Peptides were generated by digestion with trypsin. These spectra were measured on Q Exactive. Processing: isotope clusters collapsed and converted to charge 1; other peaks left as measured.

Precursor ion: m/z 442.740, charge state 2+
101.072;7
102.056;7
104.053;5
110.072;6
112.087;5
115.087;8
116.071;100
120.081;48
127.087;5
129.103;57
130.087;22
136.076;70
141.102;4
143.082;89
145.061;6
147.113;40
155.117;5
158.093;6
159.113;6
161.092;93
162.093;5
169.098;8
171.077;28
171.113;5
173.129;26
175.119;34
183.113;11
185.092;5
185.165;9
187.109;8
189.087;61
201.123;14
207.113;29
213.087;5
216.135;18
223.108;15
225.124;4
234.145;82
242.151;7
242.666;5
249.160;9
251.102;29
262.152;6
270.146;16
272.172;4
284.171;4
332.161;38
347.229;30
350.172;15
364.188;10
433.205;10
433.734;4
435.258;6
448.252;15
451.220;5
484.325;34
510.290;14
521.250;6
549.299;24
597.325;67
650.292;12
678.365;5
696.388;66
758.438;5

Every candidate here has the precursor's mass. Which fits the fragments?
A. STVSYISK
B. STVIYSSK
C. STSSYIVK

Choose A, STVSYISK.

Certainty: confident, 99%
Labelled peaks: 129.10: y1-H2O, 130.09: y1-NH3, 136.08: imm(Y), 147.11: y1, 159.11: VS-CO internal, 161.09: a2, 169.10: VS-H2O internal, 171.08: b2-H2O, 173.13: TV-CO internal, 183.11: TV-H2O internal, 187.11: VS internal, 189.09: b2, 201.12: TV internal, 216.14: y2-H2O, 223.11: SY-CO internal, 234.15: y2, 251.10: SY internal, 270.15: b3-H2O, 332.16: VSY-H2O internal, 347.23: y3, 350.17: VSY internal, 364.19: SYI internal, 433.73: p-H2O++, 451.22: TVSY internal, 510.29: y4, 597.33: y5, 696.39: y6